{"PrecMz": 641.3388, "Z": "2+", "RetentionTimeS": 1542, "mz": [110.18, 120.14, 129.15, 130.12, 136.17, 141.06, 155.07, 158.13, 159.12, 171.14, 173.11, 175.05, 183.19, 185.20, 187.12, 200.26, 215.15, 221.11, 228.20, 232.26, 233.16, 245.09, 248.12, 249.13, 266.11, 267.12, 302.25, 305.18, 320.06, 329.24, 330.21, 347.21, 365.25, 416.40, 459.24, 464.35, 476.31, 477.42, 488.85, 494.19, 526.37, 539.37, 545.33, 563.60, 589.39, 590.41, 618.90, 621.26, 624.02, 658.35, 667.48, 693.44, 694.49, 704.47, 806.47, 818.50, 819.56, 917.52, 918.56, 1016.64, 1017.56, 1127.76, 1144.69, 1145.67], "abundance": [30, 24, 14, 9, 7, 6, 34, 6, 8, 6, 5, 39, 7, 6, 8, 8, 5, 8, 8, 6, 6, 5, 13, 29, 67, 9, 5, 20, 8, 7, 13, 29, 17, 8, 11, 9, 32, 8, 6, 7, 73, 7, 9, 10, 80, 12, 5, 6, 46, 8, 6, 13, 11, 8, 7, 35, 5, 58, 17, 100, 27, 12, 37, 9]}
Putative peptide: HQVVNDLPFGR (0.99)
Mods: none
Molecular formula: C57H88N18O16
Calculated mass: 1280.6626 Da
Error: +0.4 ppm
Backbone bonds with an ion: 9 of 10
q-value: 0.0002
Source protein: Alkyl hydroperoxide reductase C (BU182, P57279)
Protein positions: 139-149
Precursor neutral mass: 1280.663 Da
Residues the ladder does not order: P8-F9
Fragment ions: Imm-F at 120.14, y(1)-NH3 at 158.13, y(1) at 175.05, y(2)-NH3 at 215.15, y(2) at 232.26, b(2)-H2O at 248.12, b(2)-NH3 at 249.13, b(2) at 266.11, b(3)-H2O at 347.21, b(3) at 365.25, y(4)-NH3 or y(8)^2 at 459.24, b(4) at 464.35, y(4) at 476.31, y(4) 13C at 477.42, y(5) at 589.39, y(5) 13C at 590.41, b(6) at 693.44, y(6) at 704.47, b(7) at 806.47, y(7) at 818.50, y(7) 13C at 819.56, y(8) at 917.52, y(8) 13C at 918.56, y(9) at 1016.64, y(9) 13C at 1017.56, y(10) at 1144.69, y(10) 13C at 1145.67

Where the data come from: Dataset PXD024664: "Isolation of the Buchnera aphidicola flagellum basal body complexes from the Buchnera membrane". Organism of origin: Buchnera aphidicola str. APS (Acyrthosiphon pisum). Conditions of this sample: strain: APS (symbiont of Acyrthosiphon pisum); material: Buchnera cells isolated from pea aphids; host: Acyrthosiphon pisum line LSR1, 4th instar. Digestion of the proteins employed trypsin. The instrument in this experiment was Orbitrap Fusion. Fragment m/z values are accurate only to about 0.5.